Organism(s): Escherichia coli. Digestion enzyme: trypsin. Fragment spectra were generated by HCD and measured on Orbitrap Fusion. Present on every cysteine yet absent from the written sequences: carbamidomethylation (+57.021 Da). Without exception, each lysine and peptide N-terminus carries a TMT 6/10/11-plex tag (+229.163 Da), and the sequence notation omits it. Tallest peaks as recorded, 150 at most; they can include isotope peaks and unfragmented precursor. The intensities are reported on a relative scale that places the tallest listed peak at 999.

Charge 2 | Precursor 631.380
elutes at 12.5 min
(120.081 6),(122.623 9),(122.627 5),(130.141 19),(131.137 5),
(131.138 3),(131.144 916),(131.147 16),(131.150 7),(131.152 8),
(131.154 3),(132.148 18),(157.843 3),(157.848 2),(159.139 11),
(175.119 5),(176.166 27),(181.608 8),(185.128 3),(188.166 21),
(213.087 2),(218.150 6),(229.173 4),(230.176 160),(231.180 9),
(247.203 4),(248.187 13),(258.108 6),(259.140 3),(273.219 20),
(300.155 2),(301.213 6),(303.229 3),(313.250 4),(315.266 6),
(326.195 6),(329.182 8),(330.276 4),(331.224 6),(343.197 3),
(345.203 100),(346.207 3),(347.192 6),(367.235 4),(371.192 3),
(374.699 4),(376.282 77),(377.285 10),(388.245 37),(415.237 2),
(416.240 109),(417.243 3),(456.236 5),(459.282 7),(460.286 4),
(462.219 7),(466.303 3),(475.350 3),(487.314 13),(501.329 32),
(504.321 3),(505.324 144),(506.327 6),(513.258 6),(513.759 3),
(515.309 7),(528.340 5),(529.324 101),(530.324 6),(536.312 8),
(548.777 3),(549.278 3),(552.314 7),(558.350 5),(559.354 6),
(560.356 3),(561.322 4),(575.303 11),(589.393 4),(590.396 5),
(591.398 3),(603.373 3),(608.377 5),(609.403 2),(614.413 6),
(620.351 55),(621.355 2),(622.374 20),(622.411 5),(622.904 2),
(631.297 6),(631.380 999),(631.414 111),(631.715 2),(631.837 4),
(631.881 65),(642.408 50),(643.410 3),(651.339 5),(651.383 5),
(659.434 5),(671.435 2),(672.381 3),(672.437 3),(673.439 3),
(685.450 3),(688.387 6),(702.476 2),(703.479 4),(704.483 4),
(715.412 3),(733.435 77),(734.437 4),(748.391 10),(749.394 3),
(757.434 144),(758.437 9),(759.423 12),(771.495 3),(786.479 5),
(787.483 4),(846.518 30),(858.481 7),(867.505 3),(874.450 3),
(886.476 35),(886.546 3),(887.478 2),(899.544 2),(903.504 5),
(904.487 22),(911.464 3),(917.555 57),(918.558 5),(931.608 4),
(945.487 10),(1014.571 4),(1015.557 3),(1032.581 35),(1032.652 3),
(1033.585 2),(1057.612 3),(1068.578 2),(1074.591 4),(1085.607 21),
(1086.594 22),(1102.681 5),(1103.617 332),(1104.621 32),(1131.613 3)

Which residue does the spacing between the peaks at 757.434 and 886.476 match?
The gap equals 129.042 and corresponds to glutamate (E), which has a residue mass of 129.043.

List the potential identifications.
DAILDEK
Estimated confidence: 99%
Alternatives: none in contention

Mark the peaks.
reporter ion (130.141), reporter ion (131.137), reporter ion (131.138), reporter ion (131.144), reporter ion (131.147), reporter ion (131.150), int. AI (185.128), b1 (345.203), b1 13C (346.207), y1 (376.282), y1 13C (377.285), a2 (388.245), b2 (416.240), b2 13C (417.243), y6^2 (459.282), y2-H2O (487.314), a3 (501.329), y2 (505.324), y2 13C (506.327), b3 (529.324), b3 13C (530.324), a4 (614.413), y3 (620.351), y3 13C (621.355), precursor-H2O^2 (622.374), precursor^2 (631.380), b4 (642.408), b4 13C (643.410), y4-H2O (715.412), y4 (733.435), y4 13C (734.437), b5 (757.434), b5 13C (758.437), y5 (846.518), a6 (858.481), b6 (886.476), b6 13C (887.478), y6-H2O (899.544), y6 (917.555), y6 13C (918.558)
Probably co-isolated: TGAVINVK [z=2] - y2 (475.350), b4 (558.350), y3 (589.393), b5 (671.435), y4 (702.476)